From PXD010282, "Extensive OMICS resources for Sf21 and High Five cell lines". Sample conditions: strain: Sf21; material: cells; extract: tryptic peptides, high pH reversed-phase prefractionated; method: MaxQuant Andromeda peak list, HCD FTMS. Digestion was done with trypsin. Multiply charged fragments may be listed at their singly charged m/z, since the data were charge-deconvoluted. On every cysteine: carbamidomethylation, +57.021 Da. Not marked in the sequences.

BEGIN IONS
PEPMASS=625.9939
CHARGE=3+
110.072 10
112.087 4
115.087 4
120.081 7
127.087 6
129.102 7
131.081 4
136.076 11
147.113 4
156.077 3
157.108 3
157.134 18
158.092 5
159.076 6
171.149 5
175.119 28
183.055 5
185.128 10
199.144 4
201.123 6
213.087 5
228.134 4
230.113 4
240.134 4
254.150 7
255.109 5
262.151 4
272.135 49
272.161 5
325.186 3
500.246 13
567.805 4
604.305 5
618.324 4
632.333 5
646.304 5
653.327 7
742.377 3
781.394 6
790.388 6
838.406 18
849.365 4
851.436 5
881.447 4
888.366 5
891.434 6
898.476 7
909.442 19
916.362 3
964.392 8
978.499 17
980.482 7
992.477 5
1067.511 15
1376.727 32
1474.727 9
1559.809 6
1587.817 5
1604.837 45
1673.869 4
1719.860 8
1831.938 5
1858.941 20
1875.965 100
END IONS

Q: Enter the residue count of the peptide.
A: Number of residues: 15.

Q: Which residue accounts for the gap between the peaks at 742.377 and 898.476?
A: The gap amounts to 156.099; the matching residue is arginine (R) at residue mass 156.101.

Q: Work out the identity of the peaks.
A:
  175.119 y1
  881.447 y7
  978.499 y8
  567.805 y9++
  1376.727 y11
  1604.837 y13
  1719.860 y14
  272.135 b2
  500.246 b4
  742.377 b6
  898.476 b7
  1474.727 b12
  1587.817 b13
  851.436 b14++
  157.108 y1-H2O
  158.092 y1-NH3
  255.109 b2-NH3
  1559.809 a13
  1875.965 parent
  112.087 imm. R-NH3
  136.076 imm. Y

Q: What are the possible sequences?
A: RN[+0.9840]LDIERPTYTNLNR
Confidence: 0.99
Next best: none found